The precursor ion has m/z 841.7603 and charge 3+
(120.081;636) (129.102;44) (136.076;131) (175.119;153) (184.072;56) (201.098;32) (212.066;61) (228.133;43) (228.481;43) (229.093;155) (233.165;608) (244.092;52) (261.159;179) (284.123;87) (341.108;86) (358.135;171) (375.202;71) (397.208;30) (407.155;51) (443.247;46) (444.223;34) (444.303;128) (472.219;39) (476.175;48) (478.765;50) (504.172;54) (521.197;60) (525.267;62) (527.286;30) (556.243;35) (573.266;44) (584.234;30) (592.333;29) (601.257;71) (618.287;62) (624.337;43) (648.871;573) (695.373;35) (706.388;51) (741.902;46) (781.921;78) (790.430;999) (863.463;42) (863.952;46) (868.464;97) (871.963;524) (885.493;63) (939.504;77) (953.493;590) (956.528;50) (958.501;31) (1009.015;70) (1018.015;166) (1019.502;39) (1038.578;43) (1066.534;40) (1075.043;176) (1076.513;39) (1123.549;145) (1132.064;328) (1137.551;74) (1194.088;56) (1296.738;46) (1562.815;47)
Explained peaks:
mz,ion
175.12,y1
444.30,y3
885.49,y7
443.25,y7(2+)
956.53,y8
478.77,y8(2+)
592.33,y10(2+)
1296.74,y11
648.87,y11(2+)
706.39,y12(2+)
741.90,y13(2+)
790.43,y14(2+)
871.96,y15(2+)
953.49,y16(2+)
1018.02,y17(2+)
1075.04,y18(2+)
1132.06,y19(2+)
261.16,b2
375.20,b3
618.29,b5
868.46,y7-NH3
939.50,y8-NH3
1038.58,y9-NH3
1562.82,y14-NH3
781.92,y14-NH3(2+)
1009.02,y17-H2O(2+)
1066.53,y18-NH3(2+)
1123.55,y19-NH3(2+)
472.22,b4-NH3
601.26,b5-NH3
233.17,a2
201.10,internal NN-CO
228.13,internal IN
229.09,internal NN
244.09,internal NE
284.12,internal PAD
358.14,internal NNE
397.21,internal PADL
407.16,internal NEY
521.20,internal NNEY
525.27,internal PADLQ
624.34,internal PADLQV
120.08,immonium F
136.08,immonium Y
Top candidate: FINNEYYPADLQVAPTQDLRR
Est. probability: 99%
Other candidates: none in contention
Elemental formula: C113H171N31O35; Mass error: +1.5 ppm; Share of listed intensity explained: 89%; Protein: Small subunit processome component 20 homolog (UTP20, O75691); Protein positions: 849-869

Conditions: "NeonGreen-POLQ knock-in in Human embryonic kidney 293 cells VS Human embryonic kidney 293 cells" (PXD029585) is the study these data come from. Sample species: Homo sapiens. Sample conditions: strain: HEK-293T; material: nuclear extract; extract: mNeonGreen-Trap immunoprecipitation. Enzyme: trypsin. MS instrument: Orbitrap Exploris 480 | fragmentation: HCD.